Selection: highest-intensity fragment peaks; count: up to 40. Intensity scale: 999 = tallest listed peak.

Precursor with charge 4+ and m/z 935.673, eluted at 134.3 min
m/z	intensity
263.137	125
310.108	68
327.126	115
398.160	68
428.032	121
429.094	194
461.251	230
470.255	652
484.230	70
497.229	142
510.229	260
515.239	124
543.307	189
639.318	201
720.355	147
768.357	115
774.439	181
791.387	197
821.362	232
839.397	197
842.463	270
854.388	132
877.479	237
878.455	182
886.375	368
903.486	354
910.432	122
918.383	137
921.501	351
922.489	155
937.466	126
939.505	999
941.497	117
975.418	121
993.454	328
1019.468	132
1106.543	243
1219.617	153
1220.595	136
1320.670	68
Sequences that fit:
1. GHDLSPLASDILTNTSGSM[+15.9949]DEGDDY[+79.9663]LPPTTPAVEK (possible, 40%)
2. GHDLSPLASDILTNTS[+79.9663]GSM[+15.9949]DEGDDYLPPTTPAVEK (unlikely, 20%)
3. GHDLSPLASDILTNTSGS[+79.9663]M[+15.9949]DEGDDYLPPTTPAVEK (unlikely, 15%)
4. GHDLSPLASDILTNT[+79.9663]SGSM[+15.9949]DEGDDYLPPTTPAVEK (unlikely, 10%)
The peaks do not settle the modification site.
From protein: Microtubule-associated protein 2 (Map2, P15146); Position in protein: 724-758; Species: Rattus norvegicus
Ion assignments (first sequence): y5 at 543.307; y8 at 842.463; y9 at 939.505; y9++ at 470.255; b3 at 310.108; b5 at 510.229; b7 at 720.355; b8 at 791.387; b10 at 993.454; b10++ at 497.229; b11 at 1106.543; b12 at 1219.617; b13 at 1320.670; y9-H2O at 921.501; y9-NH3 at 922.489; y9-H2O++ at 461.251

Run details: The study's record names Macaca mulatta and Rattus norvegicus. Enzymatic digestion was performed using trypsin. Note that the instrument was Q Exactive.